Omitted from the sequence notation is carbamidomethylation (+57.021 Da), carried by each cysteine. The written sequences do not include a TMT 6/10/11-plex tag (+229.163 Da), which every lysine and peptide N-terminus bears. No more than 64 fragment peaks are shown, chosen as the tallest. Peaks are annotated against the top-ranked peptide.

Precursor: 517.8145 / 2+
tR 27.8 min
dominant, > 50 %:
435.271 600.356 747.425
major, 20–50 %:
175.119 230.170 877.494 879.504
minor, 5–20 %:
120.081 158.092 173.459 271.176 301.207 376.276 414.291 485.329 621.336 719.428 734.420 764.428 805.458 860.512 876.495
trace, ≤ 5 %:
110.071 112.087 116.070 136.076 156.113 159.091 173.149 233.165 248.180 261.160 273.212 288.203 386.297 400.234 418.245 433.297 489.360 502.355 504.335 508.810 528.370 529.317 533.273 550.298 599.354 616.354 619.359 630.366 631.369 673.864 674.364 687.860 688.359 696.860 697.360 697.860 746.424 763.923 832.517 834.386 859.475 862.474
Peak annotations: [(175.119, "y1"), (288.203, "y2"), (435.271, "y3"), (550.298, "y4"), (621.336, "y5"), (734.420, "y6"), (301.207, "b1"), (414.291, "b2"), (485.329, "b3"), (600.356, "b4"), (747.425, "b5"), (860.512, "b6"), (158.092, "y1-NH3"), (271.176, "y2-NH3"), (418.245, "y3-NH3"), (533.273, "y4-NH3"), (273.212, "a1"), (386.297, "a2"), (719.428, "a5"), (832.517, "a6"), (508.810, "prec-H2O 2+"), (233.165, "int(FI-CO)"), (261.160, "int(FI)"), (112.087, "imm R-NH3"), (120.081, "imm F"), (230.170, "cleaved tag")]
Candidates, best first:
1. ALADFIR: high
Mods: only the fixed ones | Precursor error: +2.1 ppm | Explained intensity: 66% | Backbone bonds with an ion: 6 of 6 | Observed mass: 1033.614 Da

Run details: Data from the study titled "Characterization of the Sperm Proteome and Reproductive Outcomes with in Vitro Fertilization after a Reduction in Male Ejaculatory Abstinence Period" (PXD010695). The origin of the sample is Homo sapiens. Recorded for this sample: material: sperm from semen; clinical group: normal. Proteins were subjected to digestion with trypsin. Fragmentation by HCD; spectra measured on Orbitrap Fusion.